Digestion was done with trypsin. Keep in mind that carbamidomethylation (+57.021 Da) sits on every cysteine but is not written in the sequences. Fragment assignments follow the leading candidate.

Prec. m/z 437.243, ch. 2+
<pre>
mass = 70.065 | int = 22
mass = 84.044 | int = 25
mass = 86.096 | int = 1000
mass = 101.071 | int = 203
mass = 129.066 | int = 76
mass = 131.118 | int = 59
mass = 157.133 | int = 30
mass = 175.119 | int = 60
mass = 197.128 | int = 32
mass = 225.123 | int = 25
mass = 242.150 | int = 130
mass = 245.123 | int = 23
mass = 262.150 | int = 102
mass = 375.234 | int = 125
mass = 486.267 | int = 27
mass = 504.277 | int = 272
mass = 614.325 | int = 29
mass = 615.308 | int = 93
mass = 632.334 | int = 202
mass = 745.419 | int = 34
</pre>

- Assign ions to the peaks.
  84.044 E-H2O immonium, 86.096 L/I immonium, 101.071 a2, 129.066 b2, 175.119 y1, 242.150 b3, 245.123 y2-NH3, 262.150 y2, 375.234 y3, 486.267 y4-H2O, 504.277 y4, 614.325 y5-H2O, 615.308 y5-NH3, 632.334 y5, 745.419 y6

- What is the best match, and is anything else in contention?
  GALQELSR
Probability correct: 0.99
Close rivals: none found

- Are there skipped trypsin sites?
  Zero missed sites.